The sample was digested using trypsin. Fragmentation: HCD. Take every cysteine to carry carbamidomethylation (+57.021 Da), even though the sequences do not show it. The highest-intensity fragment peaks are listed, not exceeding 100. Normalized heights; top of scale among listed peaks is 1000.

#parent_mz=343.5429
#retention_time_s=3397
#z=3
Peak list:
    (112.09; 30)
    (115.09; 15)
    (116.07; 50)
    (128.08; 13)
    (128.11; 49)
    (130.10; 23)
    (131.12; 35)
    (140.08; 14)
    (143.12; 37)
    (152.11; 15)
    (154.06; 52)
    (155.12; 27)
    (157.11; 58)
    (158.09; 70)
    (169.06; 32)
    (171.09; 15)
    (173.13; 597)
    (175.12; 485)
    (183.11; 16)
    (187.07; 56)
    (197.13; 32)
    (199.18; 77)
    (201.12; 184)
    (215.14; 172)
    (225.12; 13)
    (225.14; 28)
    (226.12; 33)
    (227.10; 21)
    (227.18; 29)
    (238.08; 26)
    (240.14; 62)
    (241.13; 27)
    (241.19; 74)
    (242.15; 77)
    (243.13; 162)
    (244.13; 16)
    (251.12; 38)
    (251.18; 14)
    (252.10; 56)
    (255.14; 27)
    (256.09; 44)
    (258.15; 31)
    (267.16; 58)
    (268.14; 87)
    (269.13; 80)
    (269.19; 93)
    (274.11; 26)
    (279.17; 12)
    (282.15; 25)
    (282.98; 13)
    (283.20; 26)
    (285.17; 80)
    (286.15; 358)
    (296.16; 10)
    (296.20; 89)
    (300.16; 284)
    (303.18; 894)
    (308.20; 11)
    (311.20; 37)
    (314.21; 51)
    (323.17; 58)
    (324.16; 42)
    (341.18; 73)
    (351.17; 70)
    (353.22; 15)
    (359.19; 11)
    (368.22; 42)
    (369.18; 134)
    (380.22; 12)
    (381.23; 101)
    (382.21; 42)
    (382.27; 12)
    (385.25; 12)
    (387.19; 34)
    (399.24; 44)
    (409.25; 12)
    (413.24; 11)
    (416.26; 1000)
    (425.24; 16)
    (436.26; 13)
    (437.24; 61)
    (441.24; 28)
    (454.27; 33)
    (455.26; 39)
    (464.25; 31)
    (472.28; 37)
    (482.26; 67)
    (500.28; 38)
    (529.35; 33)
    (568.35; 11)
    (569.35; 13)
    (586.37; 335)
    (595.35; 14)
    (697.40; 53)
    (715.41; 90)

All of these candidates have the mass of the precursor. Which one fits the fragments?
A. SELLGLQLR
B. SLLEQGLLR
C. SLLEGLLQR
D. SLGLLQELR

Choose C, SLLEGLLQR. Matches (b and y ions) = 5 for A, 5 for B, 9 for C and 3 for D.

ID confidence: 0.99
Marked peaks:
175.12	y1
303.18	y2
416.26	y3
529.35	y4
586.37	y5
715.41	y6
201.12	b2
314.21	b3
500.28	b5
157.11	y1-H2O
158.09	y1-NH3
285.17	y2-H2O
286.15	y2-NH3
399.24	y3-NH3
569.35	y5-NH3
697.40	y6-H2O
183.11	b2-H2O
296.20	b3-H2O
425.24	b4-H2O
482.26	b5-H2O
595.35	b6-H2O
173.13	a2
472.28	a5
169.06	int(EG-H2O)
187.07	int(EG)
199.18	int(LL-CO)
215.14	int(LE-CO)
225.12	int(LE-H2O)
227.18	int(LL)
242.15	int(LQ)
243.13	int(LE)
282.15	int(LEG-H2O)
300.16	int(LEG)
413.24	int(LLEG)
112.09	Imm-R-NH3